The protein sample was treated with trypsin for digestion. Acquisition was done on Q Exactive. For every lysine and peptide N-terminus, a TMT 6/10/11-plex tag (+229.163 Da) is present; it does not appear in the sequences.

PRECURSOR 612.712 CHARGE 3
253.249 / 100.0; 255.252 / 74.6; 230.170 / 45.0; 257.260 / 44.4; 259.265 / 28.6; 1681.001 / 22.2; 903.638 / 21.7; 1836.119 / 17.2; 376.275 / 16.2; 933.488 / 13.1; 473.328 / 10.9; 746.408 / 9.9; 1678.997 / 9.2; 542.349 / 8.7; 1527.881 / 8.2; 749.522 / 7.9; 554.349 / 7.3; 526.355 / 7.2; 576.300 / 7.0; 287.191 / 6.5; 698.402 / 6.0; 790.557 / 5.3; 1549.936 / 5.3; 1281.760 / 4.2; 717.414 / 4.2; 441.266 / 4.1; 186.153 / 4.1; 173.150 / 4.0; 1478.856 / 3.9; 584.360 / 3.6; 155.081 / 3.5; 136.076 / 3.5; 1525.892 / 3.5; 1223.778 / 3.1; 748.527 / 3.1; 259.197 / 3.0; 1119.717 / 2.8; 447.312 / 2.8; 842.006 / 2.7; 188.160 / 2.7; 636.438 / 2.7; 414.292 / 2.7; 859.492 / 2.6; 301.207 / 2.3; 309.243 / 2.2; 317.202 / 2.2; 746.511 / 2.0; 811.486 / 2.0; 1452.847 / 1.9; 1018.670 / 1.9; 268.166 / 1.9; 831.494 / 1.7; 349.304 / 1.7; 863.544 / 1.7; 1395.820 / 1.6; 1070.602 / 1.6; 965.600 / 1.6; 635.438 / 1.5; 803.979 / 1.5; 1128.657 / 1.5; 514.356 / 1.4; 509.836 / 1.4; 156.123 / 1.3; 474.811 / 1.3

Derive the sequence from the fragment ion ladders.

The 3+ precursor ion, m/z 612.712, has neutral mass 1835.114 Da.

From a start of water plus a proton (19.018), the y ions read from the C-terminal end:
y1 376.275: +357.257 = K(+229.16)
y3 790.557: +414.282 = a mass that would fit G + K(+229.16)
y4 903.638: +113.081 = L/I
y5 1018.670: +115.032 = D
y6 1119.717: +101.047 = T
y 1549.936: +430.219 = a stretch of undetermined residues
Difference between MH+ and the last y ion: 286.19 = G with the terminal +229.16

The b series is read from the N-terminus and starts from a proton (1.007):
b1 287.191: +286.184 = G with the terminal +229.16
b3 441.266: +154.075 = a mass that would fit G + P
b4 554.349: +113.083 = L/I
b5 717.414: +163.065 = Y
b7 933.488: +216.074 = a mass that would fit C + L/I, or D + T, or E + S

Putting the steps together: G<gap 154.075>LYTDL<gap 414.282>K. This is not a full sequence. Read L as L or I.

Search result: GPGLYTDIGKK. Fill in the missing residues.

154.075 = PG (calculated 154.074)
414.282 = GK(tmt) (calculated 414.279)
The whole peptide comes to 1835.113 Da, against 1835.114 measured.

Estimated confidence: 0.99
Fragment ions: 136.076: imm Y; 230.170: whole tag; 259.197: a1; 287.191: b1; 376.275: y1; 441.266: b3; 509.836: y5++; 526.355: a4; 554.349: b4; 717.414: b5; 790.557: y3; 903.638: y4; 933.488: b7; 1018.670: y5; 1119.717: y6; 1549.936: y10; 1836.119: p